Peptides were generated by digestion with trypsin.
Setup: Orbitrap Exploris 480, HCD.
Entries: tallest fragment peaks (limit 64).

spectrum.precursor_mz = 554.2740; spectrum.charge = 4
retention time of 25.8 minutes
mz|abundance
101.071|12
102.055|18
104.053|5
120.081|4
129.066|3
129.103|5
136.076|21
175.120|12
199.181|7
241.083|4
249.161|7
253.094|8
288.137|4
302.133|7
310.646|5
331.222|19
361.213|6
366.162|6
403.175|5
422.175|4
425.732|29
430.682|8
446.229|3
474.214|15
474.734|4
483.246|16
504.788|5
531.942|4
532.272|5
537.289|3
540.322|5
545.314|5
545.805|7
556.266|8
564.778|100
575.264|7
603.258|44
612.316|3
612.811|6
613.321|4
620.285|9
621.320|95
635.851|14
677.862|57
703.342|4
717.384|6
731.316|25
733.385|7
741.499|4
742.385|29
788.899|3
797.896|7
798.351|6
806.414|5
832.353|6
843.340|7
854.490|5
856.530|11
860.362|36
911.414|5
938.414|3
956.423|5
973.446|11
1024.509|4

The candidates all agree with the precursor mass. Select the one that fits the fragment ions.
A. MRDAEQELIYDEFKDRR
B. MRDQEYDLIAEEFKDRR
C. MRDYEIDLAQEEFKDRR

Option A.

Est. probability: 0.99
Fragment annotation: [(564.78, "y8^2+"), (621.32, "y9^2+"), (677.86, "y10^2+"), (603.26, "b5"), (860.36, "b7"), (425.73, "y6^2+"), (742.39, "y11^2+"), (731.32, "b6"), (136.08, "imm(Y)"), (331.22, "y2"), (102.06, "imm(E)"), (483.25, "y7^2+"), (474.21, "b4"), (101.07, "imm(Q)"), (175.12, "y1"), (973.45, "b8"), (430.68, "b7^2+"), (556.27, "y8-NH3^2+"), (797.90, "y12-NH3^2+"), (733.39, "y11-H2O^2+"), (843.34, "b7-NH3"), (575.26, "a5"), (302.13, "b5^2+"), (612.81, "y9-NH3^2+"), (361.21, "y5^2+"), (366.16, "b6^2+"), (104.05, "imm(M)"), (806.41, "y12^2+"), (956.42, "b8-NH3"), (403.18, "b3"), (120.08, "imm(F)"), (422.18, "b7-NH3^2+"), (474.73, "y7-NH3^2+"), (612.32, "y9-H2O^2+")]